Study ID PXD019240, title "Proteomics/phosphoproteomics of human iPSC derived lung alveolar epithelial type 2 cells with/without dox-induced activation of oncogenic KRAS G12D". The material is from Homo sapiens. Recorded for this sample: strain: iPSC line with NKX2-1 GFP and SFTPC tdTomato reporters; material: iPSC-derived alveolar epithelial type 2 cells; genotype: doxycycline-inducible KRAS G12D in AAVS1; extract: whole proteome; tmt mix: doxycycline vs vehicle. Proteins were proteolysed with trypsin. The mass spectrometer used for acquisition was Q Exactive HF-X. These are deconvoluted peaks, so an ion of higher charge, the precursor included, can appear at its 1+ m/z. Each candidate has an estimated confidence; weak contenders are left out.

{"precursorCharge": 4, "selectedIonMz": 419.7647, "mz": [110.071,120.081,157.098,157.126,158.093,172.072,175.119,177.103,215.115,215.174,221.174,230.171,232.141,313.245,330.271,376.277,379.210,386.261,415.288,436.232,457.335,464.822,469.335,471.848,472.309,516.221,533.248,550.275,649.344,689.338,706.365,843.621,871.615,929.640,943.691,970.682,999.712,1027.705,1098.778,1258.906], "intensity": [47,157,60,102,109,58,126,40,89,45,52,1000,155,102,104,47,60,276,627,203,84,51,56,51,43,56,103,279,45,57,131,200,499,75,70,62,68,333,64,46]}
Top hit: GK[TMT6plex]VK[TMT6plex]VGVNGFGR, almost certain
Modified residues: a TMT 6/10/11-plex tag on K2 and a TMT 6/10/11-plex tag on K4
Chemical formula: C70[13C]8H132N20[15N]2O18
Share of listed intensity explained: 77%
Annotated peaks: {"175.119": "y1", "232.141": "y2", "379.210": "y3", "436.232": "y4", "550.275": "y5", "649.344": "y6", "706.365": "y7", "415.288": "b2", "871.615": "b4", "970.682": "b5", "1027.705": "b6", "158.093": "y1-17", "215.115": "y2-17", "533.248": "y5-17", "689.338": "y7-17", "843.621": "a4", "999.712": "a6", "157.098": "int(VG)", "172.072": "int(NG)", "457.335": "int(K[TMT6plex]V)", "120.081": "F immonium", "230.171": "intact tag"}